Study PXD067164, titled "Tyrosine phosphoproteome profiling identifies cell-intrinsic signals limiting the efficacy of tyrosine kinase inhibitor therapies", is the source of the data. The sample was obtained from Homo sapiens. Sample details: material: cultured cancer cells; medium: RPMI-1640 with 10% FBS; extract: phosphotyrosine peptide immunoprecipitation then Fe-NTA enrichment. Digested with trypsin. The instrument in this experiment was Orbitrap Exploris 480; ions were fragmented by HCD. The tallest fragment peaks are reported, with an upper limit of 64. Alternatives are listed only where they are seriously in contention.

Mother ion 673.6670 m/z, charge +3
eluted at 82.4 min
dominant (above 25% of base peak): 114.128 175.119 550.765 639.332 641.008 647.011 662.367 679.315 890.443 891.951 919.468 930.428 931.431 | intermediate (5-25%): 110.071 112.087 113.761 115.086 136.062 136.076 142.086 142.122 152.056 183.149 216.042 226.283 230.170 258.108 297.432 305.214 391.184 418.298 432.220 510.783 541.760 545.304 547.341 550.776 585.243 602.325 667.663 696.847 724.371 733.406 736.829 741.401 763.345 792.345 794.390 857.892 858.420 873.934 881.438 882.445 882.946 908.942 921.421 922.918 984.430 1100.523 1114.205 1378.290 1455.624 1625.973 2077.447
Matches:
1) [+304.2071]-LEDAADVY[+79.9663]RGLQER, very high
Precursor error: -0.2 ppm
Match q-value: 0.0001
Protein match: N-alpha-acetyltransferase 15, NatA auxiliary subunit (NAA15, Q9BXJ9)
Labelled peaks:
imm. R-NH3: 112.087
imm. Y: 136.076
y1+: 175.119
imm. Y(ph): 216.042
int. QE: 258.108
intact tag: 305.214
b1+: 418.298
y3+: 432.220
y8-H2O++: 541.760
y4+: 545.304
b2+: 547.341
y8++: 550.765
y5+: 602.325
precursor-H3PO4+++: 641.008
b3+: 662.367
precursor-H2O+++: 667.663
y11++: 679.315
b4+: 733.406
y12++: 736.829
y6-NH3+: 741.401
y13-H2O++: 792.345
b11++: 794.390
b12++: 858.420
b6+: 919.468
y7-NH3+: 984.430
y8+: 1100.523
y12-NH3+: 1455.624